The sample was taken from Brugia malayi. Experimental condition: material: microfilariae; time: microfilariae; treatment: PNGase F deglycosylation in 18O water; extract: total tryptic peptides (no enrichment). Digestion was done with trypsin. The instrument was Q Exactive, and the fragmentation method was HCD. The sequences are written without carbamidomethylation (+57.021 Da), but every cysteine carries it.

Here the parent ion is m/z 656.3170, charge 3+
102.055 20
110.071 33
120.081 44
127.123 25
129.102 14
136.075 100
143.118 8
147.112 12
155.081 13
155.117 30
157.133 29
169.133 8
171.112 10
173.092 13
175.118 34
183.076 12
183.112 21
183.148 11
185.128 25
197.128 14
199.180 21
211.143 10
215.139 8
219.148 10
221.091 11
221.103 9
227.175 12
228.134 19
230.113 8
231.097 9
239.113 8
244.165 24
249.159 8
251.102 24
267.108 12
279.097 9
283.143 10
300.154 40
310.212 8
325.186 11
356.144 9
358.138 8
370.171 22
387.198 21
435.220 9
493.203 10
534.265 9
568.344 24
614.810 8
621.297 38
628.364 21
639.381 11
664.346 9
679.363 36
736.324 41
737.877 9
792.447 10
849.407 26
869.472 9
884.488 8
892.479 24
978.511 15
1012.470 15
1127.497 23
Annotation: 147.112 is y1+, 884.488 is y8+, 614.810 is y12++, 664.346 is y13++, 737.877 is y14++, 129.102 is y1-H2O+, 183.076 is b2-H2O+, 102.055 is a1+, 173.092 is a2+, 230.113 is int(ASA), 110.071 is immonium H, 120.081 is immonium F, 136.075 is immonium Y
Possible identities:
1) EAEYFVASDASAIVEHTK, 0.90
PTMs: none | Theoretical neutral mass: 1965.9320 Da | Precursor mass error: -1.4 ppm | Matched intensity: 25% | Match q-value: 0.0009 | Protein match: glutamine--fructose-6-phosphate transaminase (isomerizing) (Bm13825, A0A158PUC7) | Taxon: Brugia malayi | Order not fixed by the main ion series: E1-Y4, A7-A10, S11-T17